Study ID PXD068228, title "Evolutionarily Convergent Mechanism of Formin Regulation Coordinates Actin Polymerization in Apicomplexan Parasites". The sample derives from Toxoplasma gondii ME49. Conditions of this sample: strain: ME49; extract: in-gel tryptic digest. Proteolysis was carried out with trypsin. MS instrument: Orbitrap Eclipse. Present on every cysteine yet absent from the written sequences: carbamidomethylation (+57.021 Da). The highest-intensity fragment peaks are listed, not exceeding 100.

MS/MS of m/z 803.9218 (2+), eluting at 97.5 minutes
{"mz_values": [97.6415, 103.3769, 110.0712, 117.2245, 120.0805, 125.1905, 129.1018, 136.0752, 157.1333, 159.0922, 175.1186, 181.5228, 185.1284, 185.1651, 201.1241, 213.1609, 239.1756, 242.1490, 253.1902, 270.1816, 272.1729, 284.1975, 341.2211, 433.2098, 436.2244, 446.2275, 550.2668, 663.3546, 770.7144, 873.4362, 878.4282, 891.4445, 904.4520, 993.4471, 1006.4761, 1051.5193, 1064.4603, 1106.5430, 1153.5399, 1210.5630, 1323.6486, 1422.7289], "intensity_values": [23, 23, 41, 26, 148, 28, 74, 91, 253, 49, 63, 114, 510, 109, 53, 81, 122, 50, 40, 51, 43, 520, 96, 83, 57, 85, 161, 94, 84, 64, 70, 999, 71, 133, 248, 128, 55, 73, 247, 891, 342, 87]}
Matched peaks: [(436.22, "y4"), (550.27, "y5"), (663.35, "y6"), (891.44, "y8"), (446.23, "y8++"), (1006.48, "y9"), (1153.54, "y10"), (1210.56, "y11"), (1323.65, "y12"), (1422.73, "y13"), (185.13, "b2"), (284.20, "b3"), (129.10, "y1-H2O"), (201.12, "y2-NH3"), (873.44, "y8-H2O"), (157.13, "a2"), (185.17, "IV-CO internal"), (213.16, "IV internal"), (270.18, "VLG internal"), (433.21, "LGFD internal"), (120.08, "immonium F")]
Possible peptides: {"AIVLGFDPMLNSMAK": "almost certain"}
Error: +2.0 ppm
Explained intensity: 78%
Bonds covered: 9 of 14
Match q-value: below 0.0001
From protein: Eukaryotic translation initiation factor 3 subunit H (TGME49_251500, A0A125YRK5)
Residues: 377-391
Residues the ladder does not order: A1-I2, P8-M9, S12-K15